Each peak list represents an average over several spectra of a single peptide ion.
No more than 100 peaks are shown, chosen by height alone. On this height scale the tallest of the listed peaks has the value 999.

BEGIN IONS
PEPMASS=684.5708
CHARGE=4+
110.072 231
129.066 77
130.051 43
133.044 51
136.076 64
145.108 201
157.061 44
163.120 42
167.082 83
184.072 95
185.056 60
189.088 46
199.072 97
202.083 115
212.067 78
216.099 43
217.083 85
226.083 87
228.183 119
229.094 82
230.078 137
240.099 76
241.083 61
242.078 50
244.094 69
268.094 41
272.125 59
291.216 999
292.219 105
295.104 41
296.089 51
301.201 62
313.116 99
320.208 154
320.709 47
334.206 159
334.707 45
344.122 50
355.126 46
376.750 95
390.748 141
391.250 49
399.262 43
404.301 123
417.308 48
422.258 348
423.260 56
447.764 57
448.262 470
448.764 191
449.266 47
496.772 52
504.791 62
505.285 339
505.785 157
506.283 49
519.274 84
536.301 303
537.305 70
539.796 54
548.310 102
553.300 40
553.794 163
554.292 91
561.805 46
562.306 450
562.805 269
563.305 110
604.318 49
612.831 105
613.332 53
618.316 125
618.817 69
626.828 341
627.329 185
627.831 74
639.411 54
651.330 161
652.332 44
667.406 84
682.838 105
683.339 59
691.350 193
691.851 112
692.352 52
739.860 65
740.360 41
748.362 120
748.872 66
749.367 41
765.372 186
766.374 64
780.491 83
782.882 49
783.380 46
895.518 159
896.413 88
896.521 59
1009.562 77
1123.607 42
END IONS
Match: (itraq4)-K(itraq4)SYLDNNEENSEQMNDNMK(itraq4)
Estimated confidence: 0.99
Mods: an iTRAQ 4-plex tag on the N-terminus, an iTRAQ 4-plex tag on K1 and an iTRAQ 4-plex tag on K19 | Molecular formula: C103[13C]9H179N30[15N]3O42S2 | Calculated monoisotopic mass: 2734.2540 Da | Matched intensity: 77% | Backbone bonds with an ion: 14 of 18
Explained peaks: 291.216: y1 | 422.258: y2 | 536.301: y3 | 651.330: y4 | 765.372: y5 | 896.413: y6 | 417.308: b1 | 667.406: b3 | 334.206: b3(2+) | 780.491: b4 | 390.748: b4(2+) | 895.518: b5 | 448.262: b5(2+) | 1009.562: b6 | 505.285: b6(2+) | 1123.607: b7 | 562.306: b7(2+) | 626.828: b8(2+) | 691.350: b9(2+) | 519.274: y3-NH3 | 496.772: b6-NH3(2+) | 553.300: b7-H2O(2+) | 553.794: b7-NH3(2+) | 618.316: b8-NH3(2+) | 682.838: b9-NH3(2+) | 739.860: b10-NH3(2+) | 782.882: b11-H2O(2+) | 639.411: a3 | 184.072: internal-NS-H2O | 189.088: internal-SE-CO | 199.072: internal-SE-H2O | 202.083: internal-NS | 216.099: internal-NE-CO | 217.083: internal-SE | 226.083: internal-NE-H2O | 229.094: internal-NN | 230.078: internal-DN | 244.094: internal-NE | 344.122: internal-DNN | 136.076: immonium Y | 145.108: cleaved tag | 292.219: y1 iso1 | 334.707: b3(2+) iso1 | 391.250: b4(2+) iso1 | 423.260: y2 iso1 | 448.764: b5(2+) iso1 | 449.266: b5(2+) iso2 | 505.785: b6(2+) iso1 | 506.283: b6(2+) iso2 | 537.305: y3 iso1 | 554.292: b7-NH3(2+) iso1 | 562.805: b7(2+) iso1 | 563.305: b7(2+) iso2 | 618.817: b8-NH3(2+) iso1 | 627.329: b8(2+) iso1 | 627.831: b8(2+) iso2 | 652.332: y4 iso1 | 683.339: b9-NH3(2+) iso1 | 691.851: b9(2+) iso1 | 692.352: b9(2+) iso2 | 740.360: b10-NH3(2+) iso1 | 766.374: y5 iso1 | 783.380: b11-H2O(2+) iso1 | 896.521: b5 iso1

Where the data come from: Sampled organism(s): Plasmodium falciparum. Peptide fragmentation: HCD.